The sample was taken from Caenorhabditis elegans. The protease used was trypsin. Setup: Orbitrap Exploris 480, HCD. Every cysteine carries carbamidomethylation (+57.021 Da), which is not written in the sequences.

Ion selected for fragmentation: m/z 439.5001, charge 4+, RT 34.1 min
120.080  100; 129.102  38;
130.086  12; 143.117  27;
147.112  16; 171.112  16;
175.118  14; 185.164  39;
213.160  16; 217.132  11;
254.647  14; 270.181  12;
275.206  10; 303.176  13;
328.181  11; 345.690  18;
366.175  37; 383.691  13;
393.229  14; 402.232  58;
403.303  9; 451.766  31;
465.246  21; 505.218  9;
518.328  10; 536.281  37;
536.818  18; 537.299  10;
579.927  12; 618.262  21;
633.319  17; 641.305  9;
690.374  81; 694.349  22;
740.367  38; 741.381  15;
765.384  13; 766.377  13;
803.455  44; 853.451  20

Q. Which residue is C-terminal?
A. The residue is lysine (K).

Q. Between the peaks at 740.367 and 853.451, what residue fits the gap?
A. Measured gap 113.084 versus residue mass 113.084: a match to leucine or isoleucine (L/I).

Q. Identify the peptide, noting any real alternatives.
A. VEHVAFGLVLGDDKKK, 0.99

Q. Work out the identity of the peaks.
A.
m/z 147.112: y1
m/z 275.206: y2
m/z 403.303: y3
m/z 518.328: y4
m/z 690.374: y6
m/z 345.690: y6 2+
m/z 803.455: y7
m/z 402.232: y7 2+
m/z 451.766: y8 2+
m/z 536.818: y10 2+
m/z 366.175: b3
m/z 465.246: b4
m/z 536.281: b5
m/z 740.367: b7
m/z 853.451: b8
m/z 129.102: y1-H2O
m/z 130.086: y1-NH3
m/z 393.229: y7-H2O 2+
m/z 143.117: internal VA-CO
m/z 171.112: internal VA
m/z 185.164: internal LV-CO
m/z 213.160: internal LV
m/z 270.181: internal GLV
m/z 120.080: immonium F

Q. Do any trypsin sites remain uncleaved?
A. Cleavage did not occur after K14 and K15; the total is 2.

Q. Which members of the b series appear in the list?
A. b3, b4, b5, b7 and b8.

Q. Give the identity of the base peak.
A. The ion at m/z 120.080 is immonium F, corresponding to the immonium ion of phenylalanine.